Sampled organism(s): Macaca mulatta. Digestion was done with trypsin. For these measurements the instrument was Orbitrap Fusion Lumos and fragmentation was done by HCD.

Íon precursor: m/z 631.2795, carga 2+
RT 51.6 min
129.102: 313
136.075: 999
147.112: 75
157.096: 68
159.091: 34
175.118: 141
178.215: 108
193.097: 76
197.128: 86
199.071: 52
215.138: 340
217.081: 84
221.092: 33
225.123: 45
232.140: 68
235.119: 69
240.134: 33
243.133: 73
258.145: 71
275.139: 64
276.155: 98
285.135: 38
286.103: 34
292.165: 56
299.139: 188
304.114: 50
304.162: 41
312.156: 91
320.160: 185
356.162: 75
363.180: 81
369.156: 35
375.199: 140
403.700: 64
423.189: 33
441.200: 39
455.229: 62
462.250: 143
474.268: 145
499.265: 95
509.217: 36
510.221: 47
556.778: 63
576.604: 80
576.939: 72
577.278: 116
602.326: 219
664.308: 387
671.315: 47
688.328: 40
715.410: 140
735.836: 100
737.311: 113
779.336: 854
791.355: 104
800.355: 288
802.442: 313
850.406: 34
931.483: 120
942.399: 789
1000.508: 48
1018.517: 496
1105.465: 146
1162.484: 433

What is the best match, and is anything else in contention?
VGYYDSDVMGR
Confidence in the match: very high

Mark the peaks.
a2 129.102
immonium Y 136.075
b2 157.096
y1 175.118
int GY-CO 193.097
int GY 221.092
y2 232.140
a3 292.165
b3 320.160
y3 363.180
y4 462.250
y5 577.278
y6 664.308
y7 779.336
y8 942.399
y9 1105.465
y10 1162.484
Likely co-fragmented peptide: ELSESLQVAER (2+), giving b2 243.133, y2 304.162, y3 375.199, y4 474.268, y5 602.326, y6 715.410, y7 802.442, y8 931.483, y9 1018.517